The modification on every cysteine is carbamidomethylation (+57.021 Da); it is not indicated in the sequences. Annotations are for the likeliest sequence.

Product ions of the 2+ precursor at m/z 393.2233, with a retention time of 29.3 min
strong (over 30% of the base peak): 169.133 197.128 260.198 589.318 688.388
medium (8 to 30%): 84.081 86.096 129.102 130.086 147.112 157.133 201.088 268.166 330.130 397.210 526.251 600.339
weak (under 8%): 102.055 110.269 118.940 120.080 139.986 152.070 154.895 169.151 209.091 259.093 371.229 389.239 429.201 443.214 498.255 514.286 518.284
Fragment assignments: y1 +K 147.112 | y2 +L 260.198 | y3 +E 389.239 | y4 +E 518.284 | y5 +A 589.318 | y6 +V 688.388 | b2 +PV 197.128 | b3 +A 268.166 | b4 +E 397.210 | b5 +E 526.251 | y1-18 129.102 | y1-17 130.086 | y3-18 371.229 | a2 169.133 | a5 498.255 | internal-AE 201.088 | internal-EE 259.093 | internal-AEE 330.130 | internal-VAEE 429.201 | internal-AEEL 443.214 | K-17 immonium 84.081 | L/I immonium 86.096 | E immonium 102.055
Rank 1: PVAEELK, 99%
Elemental formula: C35H60N8O12; Intensity explained: 91%; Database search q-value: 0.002; Species: Ramazzottius varieornatus; Observed mass: 784.432 Da; Residues the ladder does not order: none

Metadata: Organisms in this study: Ramazzottius varieornatus and Hypsibius exemplaris. Recorded for this sample: material: storage cells; treatment: starved 48 h. Enzyme: trypsin. The peptide ions were fragmented by HCD; the mass spectrometer was Orbitrap Exploris 480.